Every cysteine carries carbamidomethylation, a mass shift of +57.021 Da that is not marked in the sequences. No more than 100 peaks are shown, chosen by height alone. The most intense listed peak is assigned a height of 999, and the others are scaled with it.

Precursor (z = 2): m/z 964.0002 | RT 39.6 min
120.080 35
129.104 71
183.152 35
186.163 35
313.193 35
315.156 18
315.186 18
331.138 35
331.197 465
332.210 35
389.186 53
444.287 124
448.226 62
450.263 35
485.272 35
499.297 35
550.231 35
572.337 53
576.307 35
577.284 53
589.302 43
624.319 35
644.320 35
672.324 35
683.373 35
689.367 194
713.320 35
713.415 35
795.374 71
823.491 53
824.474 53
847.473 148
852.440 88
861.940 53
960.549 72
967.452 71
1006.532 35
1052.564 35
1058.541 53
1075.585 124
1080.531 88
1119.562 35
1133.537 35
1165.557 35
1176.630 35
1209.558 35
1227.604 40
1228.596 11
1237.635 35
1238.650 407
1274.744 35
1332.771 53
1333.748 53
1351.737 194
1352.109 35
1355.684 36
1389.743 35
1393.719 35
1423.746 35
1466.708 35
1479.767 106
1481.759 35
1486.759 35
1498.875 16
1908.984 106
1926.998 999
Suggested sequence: GFKDQIYDIFQQLPSK 0.99
Modified residues: none
Monoisotopic mass: 1925.9887 Da
Precursor mass error: -1.5 ppm
Bonds covered: 11 of 15
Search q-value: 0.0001
Neutral mass: 1925.986 Da
Order taken from the database: G1-F2, K3-D4, P14-K16
Fragment assignments:
120.080 → F immonium
129.104 → y1-H2O
313.193 → y3-H2O
315.186 → b3-H2O
331.197 → y3
444.287 → y4
448.226 → b4
485.272 → KDQI internal
572.337 → y5
672.324 → b6-NH3
683.373 → y6-NH3
689.367 → b6
847.473 → y7
852.440 → b7
861.940 → y14++
960.549 → y8
967.452 → b8
1058.541 → y9-NH3
1075.585 → y9
1080.531 → b9
1227.604 → b10
1238.650 → y10
1333.748 → y11-H2O
1351.737 → y11
1355.684 → b11
1466.708 → b12-NH3
1479.767 → y12
1926.998 → p

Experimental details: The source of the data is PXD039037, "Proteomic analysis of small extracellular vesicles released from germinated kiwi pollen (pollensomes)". Sampled organism(s): Actinidia chinensis. Extracellular vesicles (pollensomes) were isolated from the medium of kiwi pollen germinated in vitro and profiled by proteomics. The aim was to characterise the vesicle proteome and its markers such as ALIX homolog. Recorded for this sample: material: extracellular vesicles from pollen; treatment: germinated pollen; medium: germination medium (10% sucrose, boric acid, calcium nitrate). The sample was digested using trypsin. MS instrument: TripleTOF 6600.